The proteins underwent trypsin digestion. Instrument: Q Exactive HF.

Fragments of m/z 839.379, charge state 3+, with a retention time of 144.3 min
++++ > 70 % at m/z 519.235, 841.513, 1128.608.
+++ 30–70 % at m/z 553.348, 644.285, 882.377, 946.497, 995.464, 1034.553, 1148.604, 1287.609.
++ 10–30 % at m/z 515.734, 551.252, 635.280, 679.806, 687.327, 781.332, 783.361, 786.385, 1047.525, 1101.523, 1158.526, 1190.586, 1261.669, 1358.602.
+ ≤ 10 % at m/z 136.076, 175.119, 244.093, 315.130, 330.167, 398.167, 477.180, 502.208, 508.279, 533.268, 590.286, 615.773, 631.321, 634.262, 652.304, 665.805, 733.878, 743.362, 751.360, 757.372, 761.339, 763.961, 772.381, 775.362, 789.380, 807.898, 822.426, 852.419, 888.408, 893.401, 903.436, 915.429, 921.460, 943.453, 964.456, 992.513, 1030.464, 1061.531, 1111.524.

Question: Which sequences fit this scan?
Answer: HDSHPIVEDAEGAYLTFDPSC[Carbamidomethyl]R, firm, 99%

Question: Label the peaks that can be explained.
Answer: [(519.235, "y4+"), (882.377, "y7+"), (644.285, "b12++"), (995.464, "y8+"), (1358.602, "b13+"), (1158.526, "y9+"), (781.332, "y6+"), (679.806, "b13++"), (515.734, "b9++"), (551.252, "b10++"), (786.385, "b7+"), (687.327, "b6+"), (635.280, "b12-H2O++"), (634.262, "y5+"), (1030.464, "b9+"), (477.180, "b4+"), (761.339, "b14++"), (615.773, "b11++"), (502.208, "y4-NH3+"), (915.429, "b8+"), (175.119, "y1+"), (136.076, "immonium Y")]
Likely interfering peptide: NEATINPTNTLFDVK/2 at m/z 838.93, with b2+ 244.093, b3+ 315.130, y4+ 508.279, y9+ 1034.553, y10+ 1148.604